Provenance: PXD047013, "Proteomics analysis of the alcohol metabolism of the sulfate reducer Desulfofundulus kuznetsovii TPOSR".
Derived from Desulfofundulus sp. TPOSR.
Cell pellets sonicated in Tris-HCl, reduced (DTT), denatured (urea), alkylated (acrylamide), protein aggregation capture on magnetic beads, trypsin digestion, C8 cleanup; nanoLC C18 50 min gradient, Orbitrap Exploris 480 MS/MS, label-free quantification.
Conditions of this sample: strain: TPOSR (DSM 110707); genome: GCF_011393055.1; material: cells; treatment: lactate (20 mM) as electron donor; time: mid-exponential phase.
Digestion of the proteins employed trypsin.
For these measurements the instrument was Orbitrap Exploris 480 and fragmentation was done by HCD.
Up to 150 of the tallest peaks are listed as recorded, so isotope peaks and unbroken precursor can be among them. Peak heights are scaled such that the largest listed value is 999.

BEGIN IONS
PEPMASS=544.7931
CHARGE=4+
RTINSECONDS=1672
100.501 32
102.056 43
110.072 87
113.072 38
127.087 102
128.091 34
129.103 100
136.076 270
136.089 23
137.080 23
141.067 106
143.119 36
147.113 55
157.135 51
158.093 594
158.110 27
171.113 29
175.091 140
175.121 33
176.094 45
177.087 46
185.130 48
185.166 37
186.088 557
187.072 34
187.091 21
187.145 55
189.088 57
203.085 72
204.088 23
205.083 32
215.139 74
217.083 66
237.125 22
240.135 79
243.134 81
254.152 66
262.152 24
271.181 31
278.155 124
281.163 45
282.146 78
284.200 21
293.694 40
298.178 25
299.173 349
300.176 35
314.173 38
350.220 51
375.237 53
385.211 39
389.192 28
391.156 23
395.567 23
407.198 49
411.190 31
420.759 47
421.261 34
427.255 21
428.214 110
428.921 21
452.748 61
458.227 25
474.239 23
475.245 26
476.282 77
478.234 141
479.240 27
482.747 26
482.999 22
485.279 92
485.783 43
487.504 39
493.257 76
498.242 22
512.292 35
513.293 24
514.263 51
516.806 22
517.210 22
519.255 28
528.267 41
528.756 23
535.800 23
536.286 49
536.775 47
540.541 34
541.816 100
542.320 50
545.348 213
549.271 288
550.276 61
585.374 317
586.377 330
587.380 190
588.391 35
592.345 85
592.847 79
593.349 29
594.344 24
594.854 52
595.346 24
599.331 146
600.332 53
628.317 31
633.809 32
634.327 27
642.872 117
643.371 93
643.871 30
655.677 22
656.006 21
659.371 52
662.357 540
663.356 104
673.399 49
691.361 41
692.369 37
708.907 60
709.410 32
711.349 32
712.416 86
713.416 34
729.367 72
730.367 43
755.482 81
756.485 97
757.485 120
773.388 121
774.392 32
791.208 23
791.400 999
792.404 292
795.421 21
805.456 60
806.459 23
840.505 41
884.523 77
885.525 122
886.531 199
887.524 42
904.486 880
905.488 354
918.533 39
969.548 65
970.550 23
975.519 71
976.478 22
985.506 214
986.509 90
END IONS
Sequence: LVHYDTYTTIEKISHLSR (prob. 0.99)
Molecular formula: C98H154N26O30 | Calculated mass: 2175.1324 Da | Intensity explained: 21% | From protein: DRTGG domain-containing protein (SAMN02745219_01242, A0A1M6EMC6) | Peptide ends: one end was not made by the enzyme | Order taken from the database: L1-H3, Y4-D5
Interpreted peaks: [(175.121, "y1"), (262.152, "y2"), (375.237, "y3"), (512.292, "y4"), (599.331, "y5"), (712.416, "y6"), (840.505, "y7"), (420.759, "y7++"), (969.548, "y8"), (485.279, "y8++"), (541.816, "y9++"), (592.345, "y10++"), (642.872, "y11++"), (428.921, "y11+++"), (350.220, "b3"), (628.317, "b5"), (729.367, "b6"), (158.093, "y1-NH3"), (476.282, "y8-H2O++"), (711.349, "b6-H2O"), (185.166, "a2"), (540.541, "precursor-NH3++++"), (102.056, "imm(E)"), (110.072, "imm(H)"), (136.076, "imm(Y)"), (137.080, "imm(Y) isotope"), (421.261, "y7++ isotope"), (485.783, "y8++ isotope"), (513.293, "y4 isotope"), (542.320, "y9++ isotope"), (592.847, "y10++ isotope"), (593.349, "y10++ 2nd isotope"), (600.332, "y5 isotope"), (643.371, "y11++ isotope"), (643.871, "y11++ 2nd isotope"), (713.416, "y6 isotope"), (730.367, "b6 isotope"), (970.550, "y8 isotope")]